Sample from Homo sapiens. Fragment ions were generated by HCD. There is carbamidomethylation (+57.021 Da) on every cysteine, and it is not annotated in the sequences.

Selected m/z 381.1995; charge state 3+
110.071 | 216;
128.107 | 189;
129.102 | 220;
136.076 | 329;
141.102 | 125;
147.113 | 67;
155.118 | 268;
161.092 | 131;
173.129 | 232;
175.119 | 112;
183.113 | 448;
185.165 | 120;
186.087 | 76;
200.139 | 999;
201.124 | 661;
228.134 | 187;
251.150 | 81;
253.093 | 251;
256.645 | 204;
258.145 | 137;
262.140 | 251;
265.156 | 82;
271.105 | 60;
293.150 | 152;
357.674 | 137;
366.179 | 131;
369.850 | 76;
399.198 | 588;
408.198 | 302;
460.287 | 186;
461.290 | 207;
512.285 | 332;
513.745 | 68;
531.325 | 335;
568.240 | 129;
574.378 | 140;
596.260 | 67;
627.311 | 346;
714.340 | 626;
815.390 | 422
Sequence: NLVTSDIHN(+0.98)K [99%]
Modifications: deamidation on N9
Mass error: -0.7 ppm
Intensity explained: 69%
Species: Homo sapiens
Observed mass: 1140.577 Da
Order not fixed by the main ion series: N1-L2
Identified fragments: imm. H = 110.071, y1-18 = 129.102, y1 = 147.113, internal-VT-28 = 173.129, internal-VT-18 = 183.113, a2 = 200.139, internal-VT = 201.124, b2 = 228.134, internal-IH = 251.150, internal-HN(+0.98) = 253.093, y4^2 = 256.645, y2 = 262.140, y6^2 = 357.674, internal-DIH = 366.179, y3 = 399.198, y7^2 = 408.198, y4 = 512.285, y5 = 627.311, y6 = 714.340, y7 = 815.390